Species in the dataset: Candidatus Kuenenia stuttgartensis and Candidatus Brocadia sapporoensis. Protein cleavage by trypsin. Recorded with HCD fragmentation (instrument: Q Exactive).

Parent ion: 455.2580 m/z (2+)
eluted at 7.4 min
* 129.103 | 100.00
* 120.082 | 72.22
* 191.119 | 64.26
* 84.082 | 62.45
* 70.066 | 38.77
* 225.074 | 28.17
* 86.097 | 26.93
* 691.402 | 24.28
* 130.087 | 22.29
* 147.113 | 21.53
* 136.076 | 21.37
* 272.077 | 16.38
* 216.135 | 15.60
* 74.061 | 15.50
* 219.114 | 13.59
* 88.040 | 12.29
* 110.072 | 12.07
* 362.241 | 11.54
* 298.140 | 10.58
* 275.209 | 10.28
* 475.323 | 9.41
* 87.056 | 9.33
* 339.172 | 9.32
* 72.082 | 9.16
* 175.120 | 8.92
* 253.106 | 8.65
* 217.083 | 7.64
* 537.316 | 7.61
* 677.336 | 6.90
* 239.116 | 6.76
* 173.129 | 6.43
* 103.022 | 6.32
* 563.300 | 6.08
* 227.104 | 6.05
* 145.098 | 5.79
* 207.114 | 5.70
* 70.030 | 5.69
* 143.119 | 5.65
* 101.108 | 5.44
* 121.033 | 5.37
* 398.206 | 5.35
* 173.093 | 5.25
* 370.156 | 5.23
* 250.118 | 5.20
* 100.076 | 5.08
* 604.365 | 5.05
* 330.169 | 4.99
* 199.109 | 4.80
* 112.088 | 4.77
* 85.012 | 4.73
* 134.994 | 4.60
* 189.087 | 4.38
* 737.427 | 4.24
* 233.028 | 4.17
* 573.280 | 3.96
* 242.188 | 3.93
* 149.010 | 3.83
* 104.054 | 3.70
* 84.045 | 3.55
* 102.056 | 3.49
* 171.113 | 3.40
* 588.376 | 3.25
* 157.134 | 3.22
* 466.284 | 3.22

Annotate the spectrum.
y_1 147.113, y_2 275.209, y_3 362.241, y_4 475.323, y_5 604.365, y_6 691.402, b_2 219.114, y_1-H2O 129.103, y_1-NH3 130.087, a_2 191.119, SEI internal 330.169, E-H2O immonium 84.045, K-NH3 immonium 84.082, L/I immonium 86.097, K immonium 101.108, E immonium 102.056, F immonium 120.082

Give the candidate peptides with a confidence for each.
{"AFSEISKK": "99%"}

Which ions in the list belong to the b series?
b2.